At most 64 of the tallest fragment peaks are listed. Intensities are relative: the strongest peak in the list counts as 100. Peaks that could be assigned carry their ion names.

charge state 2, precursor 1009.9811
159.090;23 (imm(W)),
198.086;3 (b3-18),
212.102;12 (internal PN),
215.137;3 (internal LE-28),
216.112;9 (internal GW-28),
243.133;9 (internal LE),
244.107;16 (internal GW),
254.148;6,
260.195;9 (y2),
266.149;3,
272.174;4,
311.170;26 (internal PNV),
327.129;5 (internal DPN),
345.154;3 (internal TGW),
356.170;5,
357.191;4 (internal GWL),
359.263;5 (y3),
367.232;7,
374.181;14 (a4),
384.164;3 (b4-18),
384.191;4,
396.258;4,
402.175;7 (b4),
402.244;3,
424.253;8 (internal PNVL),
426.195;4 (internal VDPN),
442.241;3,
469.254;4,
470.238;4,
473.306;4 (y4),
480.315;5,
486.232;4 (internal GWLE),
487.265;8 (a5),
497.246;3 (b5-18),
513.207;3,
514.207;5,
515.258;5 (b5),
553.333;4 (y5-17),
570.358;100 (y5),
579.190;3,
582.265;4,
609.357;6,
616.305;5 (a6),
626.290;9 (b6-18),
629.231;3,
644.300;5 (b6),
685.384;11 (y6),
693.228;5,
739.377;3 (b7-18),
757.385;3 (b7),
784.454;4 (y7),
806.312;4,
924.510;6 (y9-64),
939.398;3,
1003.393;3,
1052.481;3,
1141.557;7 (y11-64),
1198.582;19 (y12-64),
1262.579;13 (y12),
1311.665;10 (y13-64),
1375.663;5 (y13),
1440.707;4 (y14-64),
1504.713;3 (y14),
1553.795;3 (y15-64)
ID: GTGWLEIGGC(cam)GM(ox)VDPNVLK 99%
Elemental formula: C87H139N23O28S2; Monoisotopic mass: 2017.9601 Da; Mass error: -6.2 ppm; Intensity explained: 81%; Bond coverage: 10 of 18; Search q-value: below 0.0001; Protein's organism: Flavobacterium johnsoniae; Stretches of unproven order: G1-W4, G8-M12, L18-K19

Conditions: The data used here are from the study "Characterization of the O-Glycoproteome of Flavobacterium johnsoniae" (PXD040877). The sample was prepared from Flavobacterium johnsoniae UW101. The sample: strain: UW101; material: soluble fraction; extract: SDS-PAGE gel bands, trypsin digest. Cleaved with trypsin. Source instrument: Orbitrap Fusion Lumos.